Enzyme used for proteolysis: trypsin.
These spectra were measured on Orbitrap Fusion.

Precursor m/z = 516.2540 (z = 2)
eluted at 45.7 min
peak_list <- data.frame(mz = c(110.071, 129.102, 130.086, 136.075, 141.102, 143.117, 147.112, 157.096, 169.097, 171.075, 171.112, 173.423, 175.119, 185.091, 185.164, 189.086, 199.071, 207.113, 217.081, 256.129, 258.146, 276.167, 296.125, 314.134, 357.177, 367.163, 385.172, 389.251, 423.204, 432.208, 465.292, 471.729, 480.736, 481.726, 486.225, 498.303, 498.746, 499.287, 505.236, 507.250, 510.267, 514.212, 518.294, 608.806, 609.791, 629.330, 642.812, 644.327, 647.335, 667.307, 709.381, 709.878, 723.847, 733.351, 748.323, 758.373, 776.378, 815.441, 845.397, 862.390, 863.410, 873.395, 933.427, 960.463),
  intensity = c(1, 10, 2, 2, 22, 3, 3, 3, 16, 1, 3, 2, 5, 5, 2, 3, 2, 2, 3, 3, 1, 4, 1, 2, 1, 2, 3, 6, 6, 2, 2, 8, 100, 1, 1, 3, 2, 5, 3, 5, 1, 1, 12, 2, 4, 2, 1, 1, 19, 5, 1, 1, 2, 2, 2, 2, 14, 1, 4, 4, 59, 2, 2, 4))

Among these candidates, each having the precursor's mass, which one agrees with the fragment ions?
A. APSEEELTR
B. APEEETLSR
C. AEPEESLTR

Answer: A
Matched b and y ions by option: 14 for A, 6 for B and 5 for C.

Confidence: confident, 99%
Identified fragments: 175.119 is y1, 276.167 is y2, 389.251 is y3, 518.294 is y4, 647.335 is y5, 776.378 is y6, 863.410 is y7, 432.208 is y7^2+, 960.463 is y8, 480.736 is y8^2+, 169.097 is b2, 256.129 is b3, 385.172 is b4, 514.212 is b5, 629.330 is y5-18, 758.373 is y6-18, 845.397 is y7-18, 423.204 is y7-18^2+, 471.729 is y8-18^2+, 367.163 is b4-18, 141.102 is a2, 357.177 is a4, 507.250 is precursor-18^2+, 157.096 is PS-28 internal, 185.091 is PS internal, 189.086 is SE-28 internal, 199.071 is SE-18 internal, 217.081 is SE internal, 296.125 is PSE-18 internal, 314.134 is PSE internal